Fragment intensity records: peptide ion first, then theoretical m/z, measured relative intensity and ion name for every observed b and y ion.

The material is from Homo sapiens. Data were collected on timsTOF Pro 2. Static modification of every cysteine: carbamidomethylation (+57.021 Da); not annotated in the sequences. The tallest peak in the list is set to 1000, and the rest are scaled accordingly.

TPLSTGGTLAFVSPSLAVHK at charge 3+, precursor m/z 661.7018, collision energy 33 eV
m/z: 284.172 | int: 389 | ann: y2
m/z: 312.192 | int: 79 | ann: b3
m/z: 376.227 | int: 897 | ann: y7 2+
m/z: 383.240 | int: 333 | ann: y3
m/z: 399.224 | int: 95 | ann: b4
m/z: 419.743 | int: 365 | ann: y8 2+
m/z: 454.277 | int: 746 | ann: y4
m/z: 469.277 | int: 841 | ann: y9 2+
m/z: 500.271 | int: 341 | ann: b5
m/z: 542.811 | int: 643 | ann: y10 2+
m/z: 557.293 | int: 190 | ann: b6
m/z: 567.361 | int: 317 | ann: y5
m/z: 578.330 | int: 508 | ann: y11 2+
m/z: 614.314 | int: 333 | ann: b7
m/z: 654.393 | int: 365 | ann: y6
m/z: 685.396 | int: 159 | ann: y13 2+
m/z: 715.362 | int: 428 | ann: b8
m/z: 742.417 | int: 317 | ann: y15 2+
m/z: 751.446 | int: 1000 | ann: y7
m/z: 792.941 | int: 302 | ann: y16 2+
m/z: 828.446 | int: 437 | ann: b9
m/z: 836.457 | int: 302 | ann: y17 2+
m/z: 838.478 | int: 563 | ann: y8
m/z: 892.999 | int: 317 | ann: y18 2+
m/z: 899.483 | int: 397 | ann: b10
m/z: 937.547 | int: 190 | ann: y9
m/z: 1046.552 | int: 198 | ann: b11
m/z: 1084.615 | int: 87 | ann: y10
m/z: 1145.620 | int: 95 | ann: b12

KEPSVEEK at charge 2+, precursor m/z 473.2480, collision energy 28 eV
m/z: 258.145 | int: 206 | ann: b2
m/z: 405.198 | int: 292 | ann: y3
m/z: 442.230 | int: 151 | ann: b4
m/z: 504.266 | int: 186 | ann: y4
m/z: 591.298 | int: 236 | ann: y5
m/z: 670.341 | int: 271 | ann: b6
m/z: 688.351 | int: 1000 | ann: y6
m/z: 799.383 | int: 281 | ann: b7
m/z: 817.394 | int: 221 | ann: y7

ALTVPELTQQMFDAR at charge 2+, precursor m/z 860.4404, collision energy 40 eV
m/z: 246.156 | int: 241 | ann: y2
m/z: 286.176 | int: 1000 | ann: b3
m/z: 361.183 | int: 259 | ann: y3
m/z: 385.245 | int: 301 | ann: b4
m/z: 482.297 | int: 608 | ann: b5
m/z: 508.251 | int: 476 | ann: y4
m/z: 611.340 | int: 271 | ann: b6
m/z: 639.292 | int: 133 | ann: y5
m/z: 724.424 | int: 247 | ann: b7
m/z: 767.350 | int: 72 | ann: y6
m/z: 895.409 | int: 361 | ann: y7
m/z: 996.457 | int: 367 | ann: y8
m/z: 1109.541 | int: 349 | ann: y9
m/z: 1335.636 | int: 313 | ann: y11

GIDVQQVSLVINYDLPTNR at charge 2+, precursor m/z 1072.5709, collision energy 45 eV
m/z: 286.140 | int: 207 | ann: b3
m/z: 289.162 | int: 207 | ann: y2
m/z: 385.208 | int: 265 | ann: b4
m/z: 390.210 | int: 162 | ann: y3
m/z: 487.262 | int: 1000 | ann: y4
m/z: 513.267 | int: 186 | ann: b5
m/z: 600.346 | int: 482 | ann: y5
m/z: 641.325 | int: 304 | ann: b6
m/z: 715.373 | int: 313 | ann: y6
m/z: 740.394 | int: 431 | ann: b7
m/z: 827.426 | int: 220 | ann: b8
m/z: 878.437 | int: 346 | ann: y7
m/z: 940.510 | int: 195 | ann: b9
m/z: 992.480 | int: 271 | ann: y8
m/z: 1039.578 | int: 141 | ann: b10
m/z: 1105.564 | int: 228 | ann: y9
m/z: 1152.662 | int: 101 | ann: b11
m/z: 1204.632 | int: 114 | ann: y10
m/z: 1266.705 | int: 79 | ann: b12
m/z: 1317.716 | int: 46 | ann: y11
m/z: 1404.748 | int: 41 | ann: y12
m/z: 1429.769 | int: 64 | ann: b13
m/z: 1503.817 | int: 91 | ann: y13
m/z: 1544.796 | int: 39 | ann: b14

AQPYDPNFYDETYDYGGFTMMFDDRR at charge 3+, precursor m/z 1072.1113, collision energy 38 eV
m/z: 200.103 | int: 415 | ann: b2
m/z: 460.219 | int: 717 | ann: b4
m/z: 575.246 | int: 547 | ann: b5
m/z: 666.795 | int: 906 | ann: y11 2+
m/z: 748.326 | int: 849 | ann: y12 2+
m/z: 1320.544 | int: 1000 | ann: y21 2+
m/z: 1508.115 | int: 226 | ann: y24 2+

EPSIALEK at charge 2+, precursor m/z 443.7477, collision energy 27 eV
m/z: 276.155 | int: 288 | ann: y2
m/z: 389.239 | int: 395 | ann: y3
m/z: 460.277 | int: 1000 | ann: y4
m/z: 573.361 | int: 149 | ann: y5
m/z: 611.340 | int: 153 | ann: b6
m/z: 660.393 | int: 535 | ann: y6

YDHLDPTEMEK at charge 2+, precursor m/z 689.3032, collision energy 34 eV
m/z: 276.155 | int: 177 | ann: y2
m/z: 407.196 | int: 218 | ann: y3
m/z: 416.156 | int: 726 | ann: b3
m/z: 529.241 | int: 516 | ann: b4
m/z: 536.238 | int: 81 | ann: y4
m/z: 637.286 | int: 194 | ann: y5
m/z: 644.267 | int: 726 | ann: b5
m/z: 734.339 | int: 1000 | ann: y6
m/z: 741.320 | int: 169 | ann: b6
m/z: 842.368 | int: 347 | ann: b7
m/z: 849.366 | int: 774 | ann: y7
m/z: 962.450 | int: 444 | ann: y8
m/z: 971.411 | int: 258 | ann: b8
m/z: 1214.536 | int: 323 | ann: y10
m/z: 1231.494 | int: 185 | ann: b10

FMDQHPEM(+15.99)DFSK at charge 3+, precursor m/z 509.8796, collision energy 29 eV
m/z: 234.145 | int: 224 | ann: y2
m/z: 381.213 | int: 246 | ann: y3
m/z: 394.143 | int: 110 | ann: b3
m/z: 435.189 | int: 482 | ann: y7 2+
m/z: 443.182 | int: 44 | ann: b7 2+
m/z: 496.240 | int: 215 | ann: y4
m/z: 503.719 | int: 522 | ann: y8 2+
m/z: 522.202 | int: 206 | ann: b4
m/z: 567.748 | int: 364 | ann: y9 2+
m/z: 574.213 | int: 250 | ann: b9 2+
m/z: 625.261 | int: 1000 | ann: y10 2+
m/z: 643.276 | int: 105 | ann: y5
m/z: 659.261 | int: 281 | ann: b5
m/z: 690.782 | int: 491 | ann: y11 2+
m/z: 772.318 | int: 465 | ann: y6
m/z: 869.371 | int: 614 | ann: y7
m/z: 885.356 | int: 101 | ann: b7
m/z: 1006.430 | int: 114 | ann: y8
m/z: 1032.391 | int: 193 | ann: b8
m/z: 1147.418 | int: 167 | ann: b9

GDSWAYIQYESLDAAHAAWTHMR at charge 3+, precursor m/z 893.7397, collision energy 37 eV
m/z: 260.088 | int: 258 | ann: b3
m/z: 306.159 | int: 239 | ann: y2
m/z: 443.218 | int: 203 | ann: y3
m/z: 446.167 | int: 350 | ann: b4
m/z: 505.243 | int: 245 | ann: y8 2+
m/z: 517.204 | int: 1000 | ann: b5
m/z: 540.761 | int: 301 | ann: y9 2+
m/z: 544.266 | int: 209 | ann: y4
m/z: 576.280 | int: 251 | ann: y10 2+
m/z: 633.793 | int: 239 | ann: y11 2+
m/z: 680.267 | int: 350 | ann: b6
m/z: 690.336 | int: 245 | ann: y12 2+
m/z: 730.345 | int: 141 | ann: y5
m/z: 733.852 | int: 479 | ann: y13 2+
m/z: 793.352 | int: 166 | ann: b7
m/z: 798.373 | int: 184 | ann: y14 2+
m/z: 801.382 | int: 288 | ann: y6
m/z: 872.420 | int: 135 | ann: y7
m/z: 879.904 | int: 386 | ann: y15 2+
m/z: 904.400 | int: 166 | ann: b16 2+
m/z: 921.410 | int: 325 | ann: b8
m/z: 943.934 | int: 356 | ann: y16 2+
m/z: 1000.476 | int: 687 | ann: y17 2+
m/z: 1009.478 | int: 80 | ann: y8
m/z: 1082.007 | int: 386 | ann: y18 2+
m/z: 1117.526 | int: 307 | ann: y19 2+
m/z: 1119.000 | int: 288 | ann: b20 2+
m/z: 1266.580 | int: 61 | ann: y11
m/z: 1379.664 | int: 301 | ann: y12

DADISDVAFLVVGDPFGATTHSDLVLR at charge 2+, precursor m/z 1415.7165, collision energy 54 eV
m/z: 302.098 | int: 481 | ann: b3
m/z: 415.182 | int: 846 | ann: b4
m/z: 617.241 | int: 769 | ann: b6
m/z: 702.414 | int: 865 | ann: y6
m/z: 716.310 | int: 558 | ann: b7
m/z: 787.347 | int: 769 | ann: b8
m/z: 934.415 | int: 1000 | ann: b9
m/z: 940.521 | int: 192 | ann: y8
m/z: 1047.499 | int: 1000 | ann: b10
m/z: 1417.685 | int: 231 | ann: b14

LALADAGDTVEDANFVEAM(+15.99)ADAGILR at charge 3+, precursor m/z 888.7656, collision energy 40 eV
m/z: 288.203 | int: 461 | ann: y2
m/z: 298.213 | int: 584 | ann: b3
m/z: 369.250 | int: 615 | ann: b4
m/z: 458.309 | int: 523 | ann: y4
m/z: 467.245 | int: 708 | ann: y9 2+
m/z: 484.277 | int: 908 | ann: b5
m/z: 529.346 | int: 631 | ann: y5
m/z: 531.766 | int: 662 | ann: y10 2+
m/z: 555.314 | int: 569 | ann: b6
m/z: 612.335 | int: 600 | ann: b7
m/z: 644.373 | int: 569 | ann: y6
m/z: 715.410 | int: 415 | ann: y7
m/z: 727.362 | int: 185 | ann: b8
m/z: 828.410 | int: 923 | ann: b9
m/z: 862.445 | int: 169 | ann: y8
m/z: 933.482 | int: 677 | ann: y9
m/z: 969.467 | int: 1000 | ann: y18 2+
m/z: 1062.525 | int: 615 | ann: y10
m/z: 1161.593 | int: 169 | ann: y11
m/z: 1242.585 | int: 308 | ann: b13
m/z: 1503.696 | int: 185 | ann: b15

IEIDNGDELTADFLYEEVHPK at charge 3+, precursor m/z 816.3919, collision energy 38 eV
m/z: 243.134 | int: 476 | ann: b2
m/z: 244.166 | int: 1000 | ann: y2
m/z: 356.218 | int: 698 | ann: b3
m/z: 381.224 | int: 317 | ann: y3
m/z: 480.293 | int: 365 | ann: y4
m/z: 507.766 | int: 825 | ann: y8 2+
m/z: 609.336 | int: 651 | ann: y5
m/z: 738.378 | int: 746 | ann: y6
m/z: 757.336 | int: 333 | ann: b7
m/z: 886.379 | int: 365 | ann: b8
m/z: 901.441 | int: 397 | ann: y7
m/z: 903.433 | int: 651 | ann: y15 2+
m/z: 931.944 | int: 698 | ann: y16 2+
m/z: 988.965 | int: 698 | ann: y17 2+
m/z: 1014.525 | int: 540 | ann: y8
m/z: 1046.479 | int: 444 | ann: y18 2+

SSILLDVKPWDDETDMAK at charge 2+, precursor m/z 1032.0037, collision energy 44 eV
m/z: 288.155 | int: 635 | ann: b3
m/z: 349.190 | int: 175 | ann: y3
m/z: 401.239 | int: 841 | ann: b4
m/z: 464.217 | int: 556 | ann: y4
m/z: 514.324 | int: 905 | ann: b5
m/z: 629.350 | int: 698 | ann: b6
m/z: 694.308 | int: 825 | ann: y6
m/z: 728.419 | int: 1000 | ann: b7
m/z: 809.335 | int: 556 | ann: y7
m/z: 856.514 | int: 603 | ann: b8
m/z: 1207.494 | int: 778 | ann: y10
m/z: 1369.700 | int: 159 | ann: b12

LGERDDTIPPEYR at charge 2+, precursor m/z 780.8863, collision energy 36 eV
m/z: 338.182 | int: 604 | ann: y2
m/z: 564.278 | int: 854 | ann: y4
m/z: 661.330 | int: 833 | ann: y5
m/z: 686.310 | int: 229 | ann: b6
m/z: 787.358 | int: 1000 | ann: b7
m/z: 875.462 | int: 938 | ann: y7
m/z: 900.442 | int: 521 | ann: b8
m/z: 1223.590 | int: 229 | ann: b11